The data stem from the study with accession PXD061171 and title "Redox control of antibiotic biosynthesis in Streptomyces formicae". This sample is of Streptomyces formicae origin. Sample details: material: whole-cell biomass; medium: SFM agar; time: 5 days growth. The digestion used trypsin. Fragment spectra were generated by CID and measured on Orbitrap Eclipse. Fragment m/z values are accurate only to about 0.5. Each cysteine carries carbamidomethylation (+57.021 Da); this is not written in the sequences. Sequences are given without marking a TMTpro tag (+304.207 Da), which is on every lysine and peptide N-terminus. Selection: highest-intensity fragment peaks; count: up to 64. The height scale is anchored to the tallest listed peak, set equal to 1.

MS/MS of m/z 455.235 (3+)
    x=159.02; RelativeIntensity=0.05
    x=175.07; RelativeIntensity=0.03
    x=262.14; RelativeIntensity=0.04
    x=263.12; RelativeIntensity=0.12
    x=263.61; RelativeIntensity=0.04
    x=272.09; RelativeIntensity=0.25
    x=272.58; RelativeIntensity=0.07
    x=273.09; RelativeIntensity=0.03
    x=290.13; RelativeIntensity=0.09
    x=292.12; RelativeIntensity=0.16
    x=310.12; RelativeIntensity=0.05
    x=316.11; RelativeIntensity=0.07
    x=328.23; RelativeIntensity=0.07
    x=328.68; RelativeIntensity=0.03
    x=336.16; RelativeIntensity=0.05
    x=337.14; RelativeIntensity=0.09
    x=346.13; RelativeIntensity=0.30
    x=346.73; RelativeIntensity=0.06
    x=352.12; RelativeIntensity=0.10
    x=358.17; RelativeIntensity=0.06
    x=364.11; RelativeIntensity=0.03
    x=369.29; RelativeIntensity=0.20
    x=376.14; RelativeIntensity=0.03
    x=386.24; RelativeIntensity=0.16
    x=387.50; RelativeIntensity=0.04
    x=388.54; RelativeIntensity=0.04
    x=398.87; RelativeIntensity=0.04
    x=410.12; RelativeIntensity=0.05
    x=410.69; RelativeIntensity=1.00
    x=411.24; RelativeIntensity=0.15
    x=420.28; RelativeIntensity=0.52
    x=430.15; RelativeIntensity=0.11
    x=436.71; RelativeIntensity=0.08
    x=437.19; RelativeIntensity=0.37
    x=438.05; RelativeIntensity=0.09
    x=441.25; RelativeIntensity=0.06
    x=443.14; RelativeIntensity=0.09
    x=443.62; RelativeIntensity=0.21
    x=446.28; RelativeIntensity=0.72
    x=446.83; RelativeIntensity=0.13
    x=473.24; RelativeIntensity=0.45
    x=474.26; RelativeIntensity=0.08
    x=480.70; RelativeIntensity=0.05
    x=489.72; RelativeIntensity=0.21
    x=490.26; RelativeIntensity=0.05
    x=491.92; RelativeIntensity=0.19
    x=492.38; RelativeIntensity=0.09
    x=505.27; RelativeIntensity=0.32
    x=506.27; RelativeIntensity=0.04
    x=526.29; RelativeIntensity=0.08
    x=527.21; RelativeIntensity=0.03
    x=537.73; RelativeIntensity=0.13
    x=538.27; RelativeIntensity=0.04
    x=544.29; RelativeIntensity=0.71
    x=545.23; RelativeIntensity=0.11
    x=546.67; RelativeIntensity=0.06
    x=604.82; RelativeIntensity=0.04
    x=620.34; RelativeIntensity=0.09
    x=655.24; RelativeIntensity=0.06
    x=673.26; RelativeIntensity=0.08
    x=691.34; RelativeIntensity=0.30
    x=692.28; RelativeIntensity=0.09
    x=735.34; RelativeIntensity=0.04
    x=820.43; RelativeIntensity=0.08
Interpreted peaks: y1 = 175.07, y2 = 272.09, y3 = 386.24, y4 = 473.24, y5 = 544.29, y5^2 = 272.58, y6^2 = 337.14, y7^2 = 430.15, b1 = 376.14, b2 = 505.27, b3 = 691.34, b4 = 820.43, b4^2 = 410.69, b5^2 = 446.28, b6^2 = 489.72, y5-H2O = 526.29, b5-H2O^2 = 437.19, b6-H2O^2 = 480.70, b7-H2O^2 = 537.73, y6 or b3-H2O = 673.26, imm. W = 159.02, y4 M+1 = 474.26, b2 M+1 = 506.27, y5 M+1 = 545.23, b3 M+1 = 692.28
What it could be:
1. AEWEASNPR	almost certain
Explained intensity: 60%
Cleavages seen: 8 of 8
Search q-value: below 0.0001
From protein: Radical SAM domain protein (KY5_6968c, A0A291QKE9)
Position in protein: 346-354
Stretches of unproven order: none